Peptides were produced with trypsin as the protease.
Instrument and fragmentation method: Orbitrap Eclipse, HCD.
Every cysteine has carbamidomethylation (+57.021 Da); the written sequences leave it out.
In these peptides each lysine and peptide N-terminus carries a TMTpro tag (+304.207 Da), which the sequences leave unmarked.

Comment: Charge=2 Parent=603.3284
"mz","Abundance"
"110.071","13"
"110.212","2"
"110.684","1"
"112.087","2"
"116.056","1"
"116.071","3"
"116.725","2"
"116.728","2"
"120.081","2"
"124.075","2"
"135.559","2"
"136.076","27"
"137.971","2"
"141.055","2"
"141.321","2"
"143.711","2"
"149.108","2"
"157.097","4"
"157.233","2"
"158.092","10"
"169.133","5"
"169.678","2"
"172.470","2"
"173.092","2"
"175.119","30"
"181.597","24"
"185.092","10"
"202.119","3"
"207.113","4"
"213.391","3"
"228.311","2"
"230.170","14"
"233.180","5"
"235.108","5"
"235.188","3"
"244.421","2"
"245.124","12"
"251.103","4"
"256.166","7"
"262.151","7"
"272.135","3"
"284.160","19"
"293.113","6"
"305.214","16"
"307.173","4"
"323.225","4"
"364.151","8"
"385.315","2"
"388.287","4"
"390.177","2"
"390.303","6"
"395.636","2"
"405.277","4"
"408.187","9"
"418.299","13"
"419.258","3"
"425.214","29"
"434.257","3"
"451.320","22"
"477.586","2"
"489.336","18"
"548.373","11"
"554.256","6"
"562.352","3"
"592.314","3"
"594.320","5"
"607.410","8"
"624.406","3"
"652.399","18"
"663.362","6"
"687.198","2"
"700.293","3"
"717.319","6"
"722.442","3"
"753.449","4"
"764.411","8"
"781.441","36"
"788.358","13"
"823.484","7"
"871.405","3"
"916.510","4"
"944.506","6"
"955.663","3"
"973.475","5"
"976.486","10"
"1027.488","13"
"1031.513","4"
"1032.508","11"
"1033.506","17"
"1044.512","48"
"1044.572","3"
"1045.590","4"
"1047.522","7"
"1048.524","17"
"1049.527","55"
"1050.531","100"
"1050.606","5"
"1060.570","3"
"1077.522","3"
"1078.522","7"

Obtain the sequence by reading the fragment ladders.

Neutral mass 1204.642 Da (precursor m/z 603.3284, 2+).

y ladder (C-terminus first), start = water + proton (19.018):
y1 175.119: +156.101 = R
y2 262.151: +87.032 = S
y3 425.214: +163.063 = Y
y4 554.256: +129.042 = E
y5 717.319: +163.063 = Y
y6 788.358: +71.039 = A
The whole peptide (MH+) lies 417.29 above the last y ion, matching L/I with the terminal +304.21

b ions, from the N-terminus, starting at a proton (1.007):
b1 418.299: +417.292 = L/I with the terminal +304.21
b2 489.336: +71.037 = A
b3 652.399: +163.063 = Y
b4 781.441: +129.042 = E
b5 944.506: +163.065 = Y
Between the last b ion and the whole peptide (MH+ - H2O): 243.13 = tentatively R + S, order unknown

The peptide matched here is LAYEYSR; its mass is calculated as 1204.641 Da. The steps do not tell L from I, so the letters chosen there are not shown by the ladders.

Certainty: very strong, 99%
Peak identities: 175.119 [y(1)], 262.151 [y(2)], 425.214 [y(3)], 554.256 [y(4)], 717.319 [y(5)], 788.358 [y(6)], 418.299 [b(1)], 489.336 [b(2)], 652.399 [b(3)], 781.441 [b(4)], 944.506 [b(5)], 158.092 [y(1)-NH3], 245.124 [y(2)-NH3], 408.187 [y(3)-NH3], 700.293 [y(5)-NH3], 390.303 [a(1)], 624.406 [a(3)], 753.449 [a(4)], 916.510 [a(5)], 594.320 [precursor-H2O 2+], 364.151 [internal AYE], 112.087 [imm. R-NH3], 136.076 [imm. Y], 305.214 [cleaved tag]